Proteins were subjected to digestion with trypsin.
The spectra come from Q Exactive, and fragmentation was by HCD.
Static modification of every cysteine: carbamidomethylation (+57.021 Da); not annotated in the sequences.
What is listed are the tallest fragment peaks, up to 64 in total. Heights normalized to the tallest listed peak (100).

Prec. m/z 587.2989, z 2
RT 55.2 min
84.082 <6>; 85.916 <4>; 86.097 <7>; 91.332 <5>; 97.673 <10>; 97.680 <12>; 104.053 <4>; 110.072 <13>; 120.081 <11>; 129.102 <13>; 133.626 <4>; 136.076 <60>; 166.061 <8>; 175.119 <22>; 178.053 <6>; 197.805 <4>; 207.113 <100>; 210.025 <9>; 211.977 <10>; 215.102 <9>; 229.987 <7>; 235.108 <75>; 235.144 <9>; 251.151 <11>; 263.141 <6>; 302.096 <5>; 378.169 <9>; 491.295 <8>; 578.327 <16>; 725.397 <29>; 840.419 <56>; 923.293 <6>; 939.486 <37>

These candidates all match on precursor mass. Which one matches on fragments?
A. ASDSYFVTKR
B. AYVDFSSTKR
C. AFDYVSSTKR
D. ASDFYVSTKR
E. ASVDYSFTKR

B, namely AYVDFSSTKR.

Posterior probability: 99%
Ions assigned:
* 175.119 = y1 +R
* 491.295 = y4 +STK
* 578.327 = y5 +S
* 725.397 = y6 +F
* 840.419 = y7 +D
* 939.486 = y8 +V
* 235.108 = b2 +AY
* 207.113 = a2
* 215.102 = internal VD
* 235.144 = internal YV-CO
* 263.141 = internal YV
* 378.169 = internal YVD
* 84.082 = imm(K-NH3)
* 120.081 = imm(F)
* 136.076 = imm(Y)